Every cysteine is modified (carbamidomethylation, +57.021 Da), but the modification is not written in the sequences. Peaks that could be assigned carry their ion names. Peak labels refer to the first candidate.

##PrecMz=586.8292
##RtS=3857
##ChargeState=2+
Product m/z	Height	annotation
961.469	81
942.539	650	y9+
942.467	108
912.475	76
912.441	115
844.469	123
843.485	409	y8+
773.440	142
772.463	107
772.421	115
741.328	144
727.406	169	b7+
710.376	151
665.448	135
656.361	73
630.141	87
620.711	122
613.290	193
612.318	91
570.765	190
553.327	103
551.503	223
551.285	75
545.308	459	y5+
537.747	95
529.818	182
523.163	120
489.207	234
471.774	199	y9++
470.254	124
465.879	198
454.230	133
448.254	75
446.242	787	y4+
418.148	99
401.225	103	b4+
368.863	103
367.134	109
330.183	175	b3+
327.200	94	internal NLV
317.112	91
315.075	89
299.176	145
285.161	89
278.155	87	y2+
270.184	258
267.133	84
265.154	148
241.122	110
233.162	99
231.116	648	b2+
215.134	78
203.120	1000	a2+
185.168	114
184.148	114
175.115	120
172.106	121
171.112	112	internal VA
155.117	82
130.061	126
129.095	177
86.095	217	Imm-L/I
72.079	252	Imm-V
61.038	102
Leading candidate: VMVANLVPAMK (high, 99%)
Modifications: none
Theoretical neutral mass: 1171.6457 Da
Precursor error: -1.6 ppm
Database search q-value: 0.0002
Measured neutral mass: 1171.644 Da
Residues the ladder does not order: V1-M2, N5-L6, P8-A9, M10-K11

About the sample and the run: Sample: Morus alba. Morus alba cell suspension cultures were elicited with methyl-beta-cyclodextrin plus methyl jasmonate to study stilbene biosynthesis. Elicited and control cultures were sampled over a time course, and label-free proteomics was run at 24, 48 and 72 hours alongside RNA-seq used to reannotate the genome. Experimental condition: material: suspension culture cells; extract: total protein, phenol extraction, tryptic digest; time: 72 h. Proteolytic enzyme: trypsin. The spectra come from 6550 iFunnel Q-TOF LC/MS, and fragmentation was by CID.